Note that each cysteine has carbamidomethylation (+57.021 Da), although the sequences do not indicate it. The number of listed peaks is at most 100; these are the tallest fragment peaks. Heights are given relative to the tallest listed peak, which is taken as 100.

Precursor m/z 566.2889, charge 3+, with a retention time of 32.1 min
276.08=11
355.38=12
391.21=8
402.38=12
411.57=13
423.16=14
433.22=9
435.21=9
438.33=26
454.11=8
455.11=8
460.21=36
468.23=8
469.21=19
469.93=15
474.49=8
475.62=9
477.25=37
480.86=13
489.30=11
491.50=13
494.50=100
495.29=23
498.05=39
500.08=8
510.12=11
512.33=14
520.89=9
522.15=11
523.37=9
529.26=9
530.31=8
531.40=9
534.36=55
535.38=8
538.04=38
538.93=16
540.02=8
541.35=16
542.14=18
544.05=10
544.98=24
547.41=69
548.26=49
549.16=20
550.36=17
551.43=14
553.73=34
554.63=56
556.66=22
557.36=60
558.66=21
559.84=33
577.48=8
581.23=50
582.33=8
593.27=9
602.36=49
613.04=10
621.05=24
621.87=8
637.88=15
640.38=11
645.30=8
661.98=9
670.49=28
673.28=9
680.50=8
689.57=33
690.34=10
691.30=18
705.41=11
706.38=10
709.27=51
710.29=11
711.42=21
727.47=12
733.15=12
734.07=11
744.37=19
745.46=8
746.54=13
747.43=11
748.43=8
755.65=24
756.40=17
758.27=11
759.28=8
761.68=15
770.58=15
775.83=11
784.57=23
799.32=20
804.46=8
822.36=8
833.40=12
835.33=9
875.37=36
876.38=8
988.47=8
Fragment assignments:
709.27	y6
581.23	y5
602.36	b11++
477.25	b4 or y8++
875.37	b8
460.21	b4-NH3
438.33	b8++
711.42	b13++
744.37	b7
691.30	y6-H2O
423.16	y3
710.29	y6 13C
276.08	y2
673.28	b6
745.46	b7 13C
988.47	b9
876.38	b8 13C
582.33	y5 13C
822.36	y7
804.46	y7-H2O
Top hit: KNYAPVAMLQSAM[Oxidation]TR - 99%
Molecular formula: C72H121N21O22S2 | Precursor mass error: +0.7 ppm | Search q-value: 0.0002 | Observed mass: 1695.845 Da

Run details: Conditions of this sample: run type: standard; material: synthetic tryptic peptide pool. Spectra were recorded on Orbitrap Fusion ETD using CID fragmentation. Low-resolution MS/MS; allow 0.5 m/z on fragment masses. No biological sample was used; the peptides were synthesised.